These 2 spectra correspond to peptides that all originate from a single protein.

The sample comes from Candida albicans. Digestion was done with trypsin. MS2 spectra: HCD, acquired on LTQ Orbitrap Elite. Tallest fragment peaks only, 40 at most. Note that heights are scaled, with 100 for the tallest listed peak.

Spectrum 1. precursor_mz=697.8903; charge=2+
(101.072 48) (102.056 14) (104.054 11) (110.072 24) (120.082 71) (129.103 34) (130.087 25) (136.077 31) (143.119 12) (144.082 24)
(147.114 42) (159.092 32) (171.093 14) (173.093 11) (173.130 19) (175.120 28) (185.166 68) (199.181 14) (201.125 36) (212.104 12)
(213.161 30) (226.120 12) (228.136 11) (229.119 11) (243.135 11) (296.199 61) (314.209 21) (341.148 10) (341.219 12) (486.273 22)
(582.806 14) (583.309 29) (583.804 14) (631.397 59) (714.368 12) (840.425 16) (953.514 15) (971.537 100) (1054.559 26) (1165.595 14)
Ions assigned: {"101.072": "imm(Q)", "102.056": "imm(E)", "110.072": "imm(H)", "129.103": "y1-H2O", "130.087": "y1-NH3", "147.114": "y1", "185.166": "a2", "213.161": "b2", "314.209": "y3-NH3", "341.219": "b3", "582.806": "y10-H2O++", "840.425": "y7", "953.514": "y8", "1054.559": "y9", "1165.595": "y10-NH3"}
Potential peptides: {"LVQTLEQHDALK": "secure"}

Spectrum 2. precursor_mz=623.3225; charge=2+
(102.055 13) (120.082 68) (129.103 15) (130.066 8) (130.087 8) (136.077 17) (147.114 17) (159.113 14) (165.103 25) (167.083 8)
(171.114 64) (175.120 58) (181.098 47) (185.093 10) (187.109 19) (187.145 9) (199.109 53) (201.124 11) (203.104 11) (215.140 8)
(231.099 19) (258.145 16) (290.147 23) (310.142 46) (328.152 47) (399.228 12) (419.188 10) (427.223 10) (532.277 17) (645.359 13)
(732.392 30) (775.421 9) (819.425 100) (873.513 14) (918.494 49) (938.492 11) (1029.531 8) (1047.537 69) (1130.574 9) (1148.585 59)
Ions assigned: {"102.055": "imm(E)", "159.113": "internal VS-CO", "171.114": "a2", "175.120": "y1", "181.098": "b2-H2O", "187.109": "internal VS", "199.109": "b2", "201.124": "internal SI", "203.104": "internal TE-CO", "231.099": "internal TE", "290.147": "y2", "310.142": "b3-H2O", "328.152": "b3", "399.228": "a4", "419.188": "y3", "427.223": "b4", "532.277": "y4", "645.359": "y5", "732.392": "y6", "819.425": "y7", "918.494": "y8", "938.492": "b9-H2O", "1029.531": "y9-H2O", "1047.537": "y9", "1130.574": "y10-H2O", "1148.585": "y10"}
Potential peptides: {"PTEVSSILEDR": "secure"}

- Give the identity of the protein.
  ATP synthase subunit alpha (ATP1, A0A1D8PDC4).

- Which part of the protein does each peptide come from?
  PTEVSSILEDR (43-53), LVQTLEQHDALK (254-265).

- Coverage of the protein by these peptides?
  Covered: 23 of 546 residues = 4%.